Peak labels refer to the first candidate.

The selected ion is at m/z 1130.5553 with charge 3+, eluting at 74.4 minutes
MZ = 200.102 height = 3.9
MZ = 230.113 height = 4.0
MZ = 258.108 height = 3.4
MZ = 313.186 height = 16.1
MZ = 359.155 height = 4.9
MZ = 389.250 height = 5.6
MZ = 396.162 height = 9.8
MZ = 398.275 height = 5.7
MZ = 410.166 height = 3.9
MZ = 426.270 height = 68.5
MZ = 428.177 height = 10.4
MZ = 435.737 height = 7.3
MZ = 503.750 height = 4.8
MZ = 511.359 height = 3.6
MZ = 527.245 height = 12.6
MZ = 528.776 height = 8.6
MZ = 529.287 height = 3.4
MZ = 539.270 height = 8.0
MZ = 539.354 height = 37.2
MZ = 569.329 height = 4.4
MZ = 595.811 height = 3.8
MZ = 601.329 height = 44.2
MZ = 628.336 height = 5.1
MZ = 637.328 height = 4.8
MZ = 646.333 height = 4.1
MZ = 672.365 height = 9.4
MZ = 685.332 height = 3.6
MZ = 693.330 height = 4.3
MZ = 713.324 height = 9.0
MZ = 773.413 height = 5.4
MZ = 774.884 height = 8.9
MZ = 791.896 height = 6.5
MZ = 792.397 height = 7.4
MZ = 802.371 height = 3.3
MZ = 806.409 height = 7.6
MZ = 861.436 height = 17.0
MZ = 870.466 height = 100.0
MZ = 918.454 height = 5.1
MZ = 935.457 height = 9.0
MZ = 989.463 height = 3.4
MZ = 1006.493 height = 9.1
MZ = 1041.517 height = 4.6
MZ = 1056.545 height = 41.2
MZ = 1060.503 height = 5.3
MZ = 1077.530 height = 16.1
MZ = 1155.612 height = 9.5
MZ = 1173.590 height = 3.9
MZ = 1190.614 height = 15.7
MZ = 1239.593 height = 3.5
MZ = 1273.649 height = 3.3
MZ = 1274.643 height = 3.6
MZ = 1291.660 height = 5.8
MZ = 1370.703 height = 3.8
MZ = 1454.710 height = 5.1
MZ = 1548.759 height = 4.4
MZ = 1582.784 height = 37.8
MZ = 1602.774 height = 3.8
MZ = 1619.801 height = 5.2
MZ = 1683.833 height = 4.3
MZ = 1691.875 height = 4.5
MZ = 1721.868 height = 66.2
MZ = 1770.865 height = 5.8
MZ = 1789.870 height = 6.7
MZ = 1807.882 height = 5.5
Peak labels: int TQ (230.113) | int QE (258.108) | int TQE (359.155) | y3 (389.250) | b3 (396.162) | int PDSQ (428.177) | y8²⁺ (435.737) | b9²⁺ (503.750) | int PDSQV (527.245) | y9²⁺ (528.776) | b10²⁺ (539.270) | b11²⁺ (595.811) | y5 (601.329) | b12-H2O²⁺ (637.328) | b12²⁺ (646.333) | y6 (672.365) | b6 (693.330) | int PDSQVW (713.324) | y7 (773.413) | b14²⁺ (774.884) | y14²⁺ (791.896) | y14²⁺ iso1 (792.397) | b7 (806.409) | y8 (870.466) | b8 (935.457) | b9-NH3 (989.463) | b9 (1006.493) | y9 (1056.545) | b10-NH3 (1060.503) | b10 (1077.530) | y10 (1155.612) | b11-NH3 (1173.590) | b11 (1190.614) | b12-H2O (1273.649) | b12-NH3 (1274.643) | b12 (1291.660) | y12 (1370.703) | b14 (1548.759) | y14 (1582.784) | b15-NH3 (1602.774) | b15 (1619.801) | y15 (1683.833) | y16 (1770.865) | b17-H2O (1789.870) | b17 (1807.882)
Possible identities:
- [Carbamyl]-HNTPSLLEAALTQEASTPDSQVWPTAPDITR 0.99
Modified residues: carbamylation on the N-terminus | Precursor neutral mass: 3388.644 Da

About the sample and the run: The specimen is from Homo sapiens. Sample details: strain: BT-474; material: cultured breast cancer cells; extract: full proteome, hydrophilic strong anion exchange fractionation; fraction: 14. Digestion of the proteins employed trypsin. Fragmentation technique: HCD.